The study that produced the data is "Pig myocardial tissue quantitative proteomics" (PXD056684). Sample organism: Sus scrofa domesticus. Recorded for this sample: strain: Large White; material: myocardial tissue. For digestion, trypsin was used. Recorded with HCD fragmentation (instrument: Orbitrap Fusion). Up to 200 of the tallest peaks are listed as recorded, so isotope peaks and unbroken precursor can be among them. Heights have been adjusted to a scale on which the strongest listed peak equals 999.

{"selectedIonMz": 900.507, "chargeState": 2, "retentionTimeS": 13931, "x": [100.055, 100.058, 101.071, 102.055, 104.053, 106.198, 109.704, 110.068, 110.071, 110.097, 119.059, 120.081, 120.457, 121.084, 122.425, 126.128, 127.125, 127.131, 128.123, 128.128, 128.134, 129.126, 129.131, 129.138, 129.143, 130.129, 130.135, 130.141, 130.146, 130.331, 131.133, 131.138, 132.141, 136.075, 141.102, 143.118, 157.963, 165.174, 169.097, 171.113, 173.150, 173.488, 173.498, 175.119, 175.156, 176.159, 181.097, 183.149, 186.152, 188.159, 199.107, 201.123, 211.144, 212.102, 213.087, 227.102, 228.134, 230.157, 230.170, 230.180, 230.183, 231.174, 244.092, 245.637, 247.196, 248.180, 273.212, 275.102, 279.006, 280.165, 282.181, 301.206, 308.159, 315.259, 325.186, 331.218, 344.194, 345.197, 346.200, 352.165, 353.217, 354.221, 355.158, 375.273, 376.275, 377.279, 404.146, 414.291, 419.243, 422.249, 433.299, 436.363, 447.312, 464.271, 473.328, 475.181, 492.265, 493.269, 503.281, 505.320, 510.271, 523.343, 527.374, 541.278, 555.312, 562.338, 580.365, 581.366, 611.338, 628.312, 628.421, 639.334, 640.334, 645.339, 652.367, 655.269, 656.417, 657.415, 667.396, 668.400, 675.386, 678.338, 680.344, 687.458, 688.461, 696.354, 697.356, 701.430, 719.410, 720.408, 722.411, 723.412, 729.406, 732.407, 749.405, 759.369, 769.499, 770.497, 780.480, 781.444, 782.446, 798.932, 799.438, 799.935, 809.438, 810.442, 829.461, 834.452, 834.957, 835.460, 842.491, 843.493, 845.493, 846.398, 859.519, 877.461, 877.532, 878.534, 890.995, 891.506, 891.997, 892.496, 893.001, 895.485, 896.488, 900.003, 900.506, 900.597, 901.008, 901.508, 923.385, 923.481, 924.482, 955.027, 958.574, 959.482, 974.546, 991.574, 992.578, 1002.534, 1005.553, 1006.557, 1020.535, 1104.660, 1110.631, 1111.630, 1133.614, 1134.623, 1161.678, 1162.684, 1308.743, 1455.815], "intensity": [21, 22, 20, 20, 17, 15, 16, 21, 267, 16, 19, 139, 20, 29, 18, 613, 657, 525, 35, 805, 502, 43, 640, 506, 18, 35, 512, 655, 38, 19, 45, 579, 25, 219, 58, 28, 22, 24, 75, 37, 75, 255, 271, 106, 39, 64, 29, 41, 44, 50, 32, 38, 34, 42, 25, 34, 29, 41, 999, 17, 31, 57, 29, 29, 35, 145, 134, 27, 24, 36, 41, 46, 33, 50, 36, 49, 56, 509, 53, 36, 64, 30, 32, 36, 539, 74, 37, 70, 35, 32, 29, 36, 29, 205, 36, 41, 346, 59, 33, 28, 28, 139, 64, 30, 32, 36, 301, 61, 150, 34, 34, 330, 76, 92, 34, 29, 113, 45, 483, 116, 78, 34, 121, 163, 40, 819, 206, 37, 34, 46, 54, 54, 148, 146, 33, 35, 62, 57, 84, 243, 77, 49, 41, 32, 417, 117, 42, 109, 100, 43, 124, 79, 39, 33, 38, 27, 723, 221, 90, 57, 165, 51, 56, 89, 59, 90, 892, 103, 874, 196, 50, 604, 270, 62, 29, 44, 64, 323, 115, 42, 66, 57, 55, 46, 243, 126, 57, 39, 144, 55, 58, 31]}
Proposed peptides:
- (tmt)-DFFGINPISGFK(tmt) (near certain)
Modified residues: a TMT 6/10/11-plex tag on the N-terminus and a TMT 6/10/11-plex tag on K12
Formula: C81[13C]8H132N16[15N]2O21
Monoisotopic mass: 1799.0024 Da
Matched intensity: 73%
Stretches of unproven order: none
What each peak is: 376.28 y1, 523.34 y2, 580.37 y3, 667.40 y4, 780.48 y5, 877.53 y6, 991.57 y7, 1104.66 y8, 1161.68 y9, 1308.74 y10, 1455.82 y11, 345.20 b1, 492.27 b2, 639.33 b3, 696.35 b4, 809.44 b5, 923.48 b6, 1020.54 b7, 1133.61 b8, 859.52 y6-H2O, 974.55 y7-NH3, 719.41 y11-H2O 2+, 678.34 b4-H2O, 464.27 a2, 611.34 a3, 781.44 a5, 895.49 a6, 892.00 precursor-NH3 2+, 900.51 precursor 2+, 143.12 GI-CO internal, 171.11 GI internal, 183.15 PI-CO internal, 201.12 IS internal, 211.14 PI internal, 212.10 NP internal, 228.13 IN internal, 325.19 INP internal, 352.17 FFG internal, 120.08 immonium F, 230.17 tag ion, 126.13 reporter, 127.13 reporter, 127.13 reporter, 128.12 reporter, 128.13 reporter, 128.13 reporter, 129.13 reporter, 129.13 reporter, 129.14 reporter, 129.14 reporter, 130.13 reporter, 130.14 reporter, 130.14 reporter, 130.15 reporter, 131.13 reporter, 131.14 reporter, 121.08 immonium F M+1, 132.14 reporter M+1, 231.17 tag ion M+1, 346.20 b1 M+1, 377.28 y1 M+1, 493.27 b2 M+1, 581.37 y3 M+1, 640.33 b3 M+1, 668.40 y4 M+1, 697.36 b4 M+1, 782.45 a5 M+1, 810.44 b5 M+1, 878.53 y6 M+1, 892.50 precursor-NH3 2+ M+1, 893.00 precursor-NH3 2+ M+2, 896.49 a6 M+1, 901.01 precursor 2+ M+1, 901.51 precursor 2+ M+2, 924.48 b6 M+1, 992.58 y7 M+1, 1134.62 b8 M+1, 1162.68 y9 M+1
Likely also present: (tmt)-GSVAGGAIYLVYDQDLLGPSDK(tmt), charge 3, m/z 899.49; its peaks: 675.39 y4, 729.41 b7, 732.41 y5, 842.49 b8, 845.49 y6, 958.57 y7, 1005.55 b9